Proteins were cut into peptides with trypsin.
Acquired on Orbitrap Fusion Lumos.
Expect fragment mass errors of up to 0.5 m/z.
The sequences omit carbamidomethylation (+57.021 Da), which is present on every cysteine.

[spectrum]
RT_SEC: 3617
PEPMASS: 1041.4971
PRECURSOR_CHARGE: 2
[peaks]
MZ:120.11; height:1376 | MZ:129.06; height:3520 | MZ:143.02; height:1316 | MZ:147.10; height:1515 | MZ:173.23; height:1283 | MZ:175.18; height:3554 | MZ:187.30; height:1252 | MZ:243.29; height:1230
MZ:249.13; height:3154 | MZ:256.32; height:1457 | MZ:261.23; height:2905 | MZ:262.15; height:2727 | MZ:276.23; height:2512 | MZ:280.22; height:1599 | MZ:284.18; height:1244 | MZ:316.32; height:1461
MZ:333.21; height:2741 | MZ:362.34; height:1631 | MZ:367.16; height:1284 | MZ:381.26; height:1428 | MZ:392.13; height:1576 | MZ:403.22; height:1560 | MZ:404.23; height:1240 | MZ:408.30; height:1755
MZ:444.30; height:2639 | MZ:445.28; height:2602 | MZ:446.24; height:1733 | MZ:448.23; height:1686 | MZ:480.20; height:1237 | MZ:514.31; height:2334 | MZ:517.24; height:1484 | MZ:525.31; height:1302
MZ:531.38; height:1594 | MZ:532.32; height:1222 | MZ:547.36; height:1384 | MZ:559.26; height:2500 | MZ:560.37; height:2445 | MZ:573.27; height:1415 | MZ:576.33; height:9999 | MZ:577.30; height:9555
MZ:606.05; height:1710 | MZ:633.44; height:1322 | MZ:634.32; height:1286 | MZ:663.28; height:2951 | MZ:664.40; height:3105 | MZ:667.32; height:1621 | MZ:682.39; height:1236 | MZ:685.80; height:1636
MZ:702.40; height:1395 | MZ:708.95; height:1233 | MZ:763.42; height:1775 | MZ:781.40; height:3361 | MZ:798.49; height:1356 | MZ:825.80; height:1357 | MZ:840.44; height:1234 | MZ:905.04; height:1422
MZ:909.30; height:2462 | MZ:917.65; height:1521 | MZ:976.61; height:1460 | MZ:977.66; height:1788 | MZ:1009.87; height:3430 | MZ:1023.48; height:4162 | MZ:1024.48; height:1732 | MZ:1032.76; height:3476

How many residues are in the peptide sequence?
Its length is 18 residues.

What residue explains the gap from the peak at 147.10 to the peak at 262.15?
The two peaks differ by 115.05; this matches aspartate (D), residue mass 115.03.

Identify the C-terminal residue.
K, that is, lysine.

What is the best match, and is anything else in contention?
TM[+15.9949]IYVTHDQVEAMTLADK
Estimated confidence: 99%

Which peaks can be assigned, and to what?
{"129.06": "y1-H2O", "147.10": "y1", "249.13": "b2", "262.15": "y2", "333.21": "y3", "362.34": "b3", "446.24": "y4", "525.31": "b4", "547.36": "y5", "917.65": "y16^2", "977.66": "y9 or b8", "1032.76": "precursor-H2O^2"}

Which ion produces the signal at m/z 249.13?
Peak m/z 249.13 -> b2: the first 2 residues (TM), charge 1+.

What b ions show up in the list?
b2, b3 and b4.